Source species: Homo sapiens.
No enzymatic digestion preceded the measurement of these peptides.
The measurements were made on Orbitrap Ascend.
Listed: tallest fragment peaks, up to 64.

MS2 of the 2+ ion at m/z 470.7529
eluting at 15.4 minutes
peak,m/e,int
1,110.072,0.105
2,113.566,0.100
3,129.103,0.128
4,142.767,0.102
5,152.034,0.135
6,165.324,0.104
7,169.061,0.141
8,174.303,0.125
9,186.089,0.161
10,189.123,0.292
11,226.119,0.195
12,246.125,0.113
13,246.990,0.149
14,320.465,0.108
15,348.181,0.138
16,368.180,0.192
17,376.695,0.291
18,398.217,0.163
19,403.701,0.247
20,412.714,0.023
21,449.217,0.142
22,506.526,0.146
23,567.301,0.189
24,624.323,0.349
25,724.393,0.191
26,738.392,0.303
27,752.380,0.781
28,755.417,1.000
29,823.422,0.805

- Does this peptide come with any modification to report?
  No modifications to list.

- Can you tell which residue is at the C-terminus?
  V, valine.

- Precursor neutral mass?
  939.491 Da, obtained as 2 × (m/z − 1.00728).

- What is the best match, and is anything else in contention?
  GQGRPQQAV (95%)

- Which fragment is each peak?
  {"b2-NH3": 169.061, "b2": 186.089, "y2": 189.123, "int. PQ": 226.119, "b7-NH3^2": 368.180, "b7^2": 376.695, "b8-NH3^2": 403.701, "b6": 624.323, "y7-NH3": 738.392, "b7": 752.380, "y7": 755.417, "b8": 823.422}

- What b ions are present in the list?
  b2, b6, b7 and b8.

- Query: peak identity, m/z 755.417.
  The ion at m/z 755.417 is y7, corresponding to the last 7 residues (GRPQQAV), charge 1+.

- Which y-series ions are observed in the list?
  y2 and y7.

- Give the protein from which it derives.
  EH domain-binding protein 1-like protein 1 (EHBP1L1, Q8N3D4), residues 227 to 235.